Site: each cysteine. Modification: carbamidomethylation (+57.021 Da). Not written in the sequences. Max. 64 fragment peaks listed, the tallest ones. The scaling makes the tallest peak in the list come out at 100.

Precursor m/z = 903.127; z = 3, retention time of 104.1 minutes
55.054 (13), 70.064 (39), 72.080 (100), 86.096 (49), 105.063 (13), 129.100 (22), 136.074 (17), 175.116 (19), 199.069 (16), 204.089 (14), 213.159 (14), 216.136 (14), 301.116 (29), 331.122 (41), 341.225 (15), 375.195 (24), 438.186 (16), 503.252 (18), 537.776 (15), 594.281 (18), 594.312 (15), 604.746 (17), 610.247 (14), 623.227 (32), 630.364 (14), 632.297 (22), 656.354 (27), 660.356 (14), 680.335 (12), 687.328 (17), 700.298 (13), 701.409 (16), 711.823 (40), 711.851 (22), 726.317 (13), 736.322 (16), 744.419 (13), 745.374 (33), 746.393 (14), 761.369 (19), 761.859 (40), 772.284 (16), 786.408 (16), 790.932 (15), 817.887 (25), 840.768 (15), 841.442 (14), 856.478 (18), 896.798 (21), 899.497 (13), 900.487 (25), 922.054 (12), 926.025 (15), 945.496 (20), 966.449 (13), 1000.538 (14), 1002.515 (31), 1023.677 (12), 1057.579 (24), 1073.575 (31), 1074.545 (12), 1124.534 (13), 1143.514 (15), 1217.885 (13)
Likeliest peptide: SQDYEIGDGTTGVVVLAGSLLEQAER (fairly confident, 90%)
Modifications: none
Explained intensity: 38%
Bonds covered: 12 of 25
Protein match: T-complex protein 1 subunit epsilon (L484_027635, W9RKH7)
Annotated peaks: 72.08 is immonium V, 86.10 is immonium L/I, 331.12 is b3, 745.37 is y6, 623.23 is b5, 1073.58 is y10, 1002.52 is y9, 900.49 is y18^2, 375.20 is y3, 632.30 is y5, 945.50 is y8, 175.12 is y1, 503.25 is y4, 136.07 is immonium Y, 199.07 is b2-NH3, 736.32 is b6, 841.44 is y7-NH3

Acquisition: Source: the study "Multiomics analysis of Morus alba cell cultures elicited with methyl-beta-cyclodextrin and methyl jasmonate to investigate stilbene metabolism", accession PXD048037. The sample is from Morus alba. Conditions of this sample: material: suspension culture cells; extract: total protein, phenol extraction, tryptic digest; treatment: control (unelicited); time: 72 h. Cleaved with trypsin. MS/MS on 6550 iFunnel Q-TOF LC/MS, fragmentation by CID.